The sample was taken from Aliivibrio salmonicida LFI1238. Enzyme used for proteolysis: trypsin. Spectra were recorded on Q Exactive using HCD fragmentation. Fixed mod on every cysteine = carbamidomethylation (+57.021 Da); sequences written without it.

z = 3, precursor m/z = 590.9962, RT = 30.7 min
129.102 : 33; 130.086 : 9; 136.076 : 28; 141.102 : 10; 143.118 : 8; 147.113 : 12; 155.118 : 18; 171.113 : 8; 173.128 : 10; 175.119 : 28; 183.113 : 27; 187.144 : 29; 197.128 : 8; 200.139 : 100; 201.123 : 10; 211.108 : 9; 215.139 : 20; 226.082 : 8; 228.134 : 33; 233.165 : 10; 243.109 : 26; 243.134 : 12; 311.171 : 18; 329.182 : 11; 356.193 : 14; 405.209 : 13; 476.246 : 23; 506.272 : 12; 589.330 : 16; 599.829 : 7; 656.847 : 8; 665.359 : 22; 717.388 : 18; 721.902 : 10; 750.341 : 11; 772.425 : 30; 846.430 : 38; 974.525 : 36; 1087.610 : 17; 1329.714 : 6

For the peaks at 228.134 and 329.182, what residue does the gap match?
That is a gap of 101.048, so it matches threonine (T) (residue mass 101.048).

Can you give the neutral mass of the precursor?
It comes to 1769.967 Da, via (m/z − 1.00728) × 3.

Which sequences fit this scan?
NLTINQLKEQLATER
Match confidence: almost certain

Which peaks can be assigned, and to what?
y1 = 175.119 | internal-LT-CO = 187.144 | internal-LT-H2O = 197.128 | a2 = 200.139 | b2-NH3 = 211.108 | internal-LT = 215.139 | b2 = 228.134 | internal-NQ = 243.109 | b3-H2O = 311.171 | b3 = 329.182 | internal-INQ = 356.193 | y3 = 405.209 | y4 = 476.246 | y5 = 589.330 | y10-NH3²⁺ = 599.829 | y11-NH3²⁺ = 656.847 | y11²⁺ = 665.359 | y6 = 717.388 | y12²⁺ = 721.902 | y13²⁺ = 772.425 | y7 = 846.430 | y8 = 974.525 | y9 = 1087.610 | y11 = 1329.714